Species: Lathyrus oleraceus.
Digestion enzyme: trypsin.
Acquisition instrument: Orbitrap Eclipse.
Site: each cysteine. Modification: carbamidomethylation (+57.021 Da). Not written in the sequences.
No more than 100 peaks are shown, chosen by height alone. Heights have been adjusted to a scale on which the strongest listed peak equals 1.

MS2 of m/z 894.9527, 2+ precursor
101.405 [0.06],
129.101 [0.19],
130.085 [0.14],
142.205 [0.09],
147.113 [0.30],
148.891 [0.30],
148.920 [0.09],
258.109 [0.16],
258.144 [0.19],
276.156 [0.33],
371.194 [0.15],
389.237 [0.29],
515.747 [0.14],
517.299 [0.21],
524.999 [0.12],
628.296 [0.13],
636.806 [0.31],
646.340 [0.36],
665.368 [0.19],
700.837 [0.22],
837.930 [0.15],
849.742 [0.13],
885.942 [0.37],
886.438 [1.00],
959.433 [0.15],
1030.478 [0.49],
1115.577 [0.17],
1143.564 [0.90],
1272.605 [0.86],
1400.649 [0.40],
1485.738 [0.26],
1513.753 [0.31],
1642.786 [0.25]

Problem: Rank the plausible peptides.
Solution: NSEELRETAIEQLEK, probability 0.99

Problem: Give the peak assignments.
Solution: 886.438: parent-NH3++; 1143.564: b10+; 1272.605: b11+; 1030.478: b9+; 1400.649: b12+; 885.942: parent-H2O++; 646.340: y5+; 276.156: y2+; 636.806: b11++; 1513.753: b13+; 147.113: y1+; 389.237: y3+; 1642.786: b14+; 700.837: b12++; 517.299: y4+; 665.368: y11++; 129.101: y1-H2O+; 258.144: y2-H2O+; 258.109: EQ internal; 837.930: y14++; 959.433: b8+; 371.194: IEQ internal; 515.747: b9++; 130.085: y1-NH3+; 628.296: b11-NH3++

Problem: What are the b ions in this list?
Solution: b8, b9, b10, b11, b12, b13 and b14.

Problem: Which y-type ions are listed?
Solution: y1, y2, y3, y4, y5, y11 and y14.